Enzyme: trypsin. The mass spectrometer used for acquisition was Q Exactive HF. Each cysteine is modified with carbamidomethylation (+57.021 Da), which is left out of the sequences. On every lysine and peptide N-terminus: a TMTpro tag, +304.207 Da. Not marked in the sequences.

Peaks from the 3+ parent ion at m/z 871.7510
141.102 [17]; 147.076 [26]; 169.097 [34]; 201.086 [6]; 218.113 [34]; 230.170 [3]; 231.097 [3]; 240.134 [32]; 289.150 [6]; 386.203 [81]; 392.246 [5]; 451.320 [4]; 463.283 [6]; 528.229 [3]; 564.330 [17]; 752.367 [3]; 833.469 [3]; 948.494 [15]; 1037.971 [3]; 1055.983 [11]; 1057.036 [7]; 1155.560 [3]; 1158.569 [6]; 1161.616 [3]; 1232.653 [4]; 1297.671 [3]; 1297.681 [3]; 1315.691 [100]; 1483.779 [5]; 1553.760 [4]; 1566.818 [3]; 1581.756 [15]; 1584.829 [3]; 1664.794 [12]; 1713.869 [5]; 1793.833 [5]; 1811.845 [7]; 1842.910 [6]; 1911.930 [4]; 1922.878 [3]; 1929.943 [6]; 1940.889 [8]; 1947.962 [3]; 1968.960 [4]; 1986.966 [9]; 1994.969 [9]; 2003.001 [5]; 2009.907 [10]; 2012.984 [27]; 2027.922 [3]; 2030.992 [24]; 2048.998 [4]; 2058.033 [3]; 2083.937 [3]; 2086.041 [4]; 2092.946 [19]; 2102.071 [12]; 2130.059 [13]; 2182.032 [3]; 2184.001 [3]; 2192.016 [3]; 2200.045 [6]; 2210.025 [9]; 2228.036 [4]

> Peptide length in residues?
A total of 23 residues.

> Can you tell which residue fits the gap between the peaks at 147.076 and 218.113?
Gap: 71.037 | Match: alanine (A) | Residue mass: 71.037

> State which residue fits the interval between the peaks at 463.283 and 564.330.
The two peaks differ by 101.047; this matches threonine (T), residue mass 101.048.

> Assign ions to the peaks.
{"y1": 147.08, "y2": 218.11, "y3": 289.15, "y4": 386.20, "b1": 392.25, "b2": 463.28, "b3": 564.33, "b6": 833.47, "b7": 948.49, "b9": 1161.62, "b10": 1232.65, "b13": 1581.76, "b15": 1811.85, "b16": 1940.89, "b17": 2027.92, "b19": 2228.04, "y2-NH3": 201.09, "b11-H3PO4": 1315.69, "b13-H3PO4": 1483.78, "b14-H3PO4": 1584.83, "b14-H2O": 1664.79, "b15-H3PO4": 1713.87, "b15-H2O": 1793.83, "b16-H3PO4": 1842.91, "b16-H2O": 1922.88, "b17-H3PO4": 1929.94, "b17-H2O": 2009.91, "b18-H3PO4": 2030.99, "b18-H2O²⁺": 1055.98, "b19-H3PO4": 2130.06, "b19-H2O": 2210.03, "a13": 1553.76, "a19": 2200.05, "internal PA-CO": 141.10, "internal PA": 169.10, "internal TE": 231.10, "internal PAA": 240.13, "internal PATEE": 528.23}

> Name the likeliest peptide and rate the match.
SATPATDGRAT(+79.97)PATEESTVPAAQ (confident)

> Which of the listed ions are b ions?
b1, b2, b3, b6, b7, b9, b10, b13, b15, b16, b17 and b19.

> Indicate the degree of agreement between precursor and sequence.
We calculate m/z 871.7503, so the error is +0.8 ppm.

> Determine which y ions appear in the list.
y1, y2, y3 and y4.